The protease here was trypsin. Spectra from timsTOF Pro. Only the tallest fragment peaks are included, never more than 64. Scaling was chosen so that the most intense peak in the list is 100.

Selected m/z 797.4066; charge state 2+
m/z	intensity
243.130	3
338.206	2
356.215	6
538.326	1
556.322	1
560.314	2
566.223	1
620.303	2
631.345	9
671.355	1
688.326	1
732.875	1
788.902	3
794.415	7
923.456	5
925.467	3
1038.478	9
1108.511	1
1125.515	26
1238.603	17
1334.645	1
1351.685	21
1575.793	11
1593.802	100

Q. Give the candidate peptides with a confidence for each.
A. ELLLSDEYAEQKR (0.99)

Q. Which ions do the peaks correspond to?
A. 560.314 = y4, 631.345 = y5, 794.415 = y6, 923.456 = y7, 1038.478 = y8, 1125.515 = y9, 1238.603 = y10, 1351.685 = y11, 732.875 = y12++, 243.130 = b2, 356.215 = b3, 671.355 = b6, 1108.511 = y9-NH3, 1334.645 = y11-NH3, 338.206 = b3-H2O, 538.326 = b5-H2O, 788.902 = parent-NH3++, 1593.802 = parent

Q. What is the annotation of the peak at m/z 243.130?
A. m/z 243.130 is labelled b2, which refers to the first 2 residues (EL), charge 1+.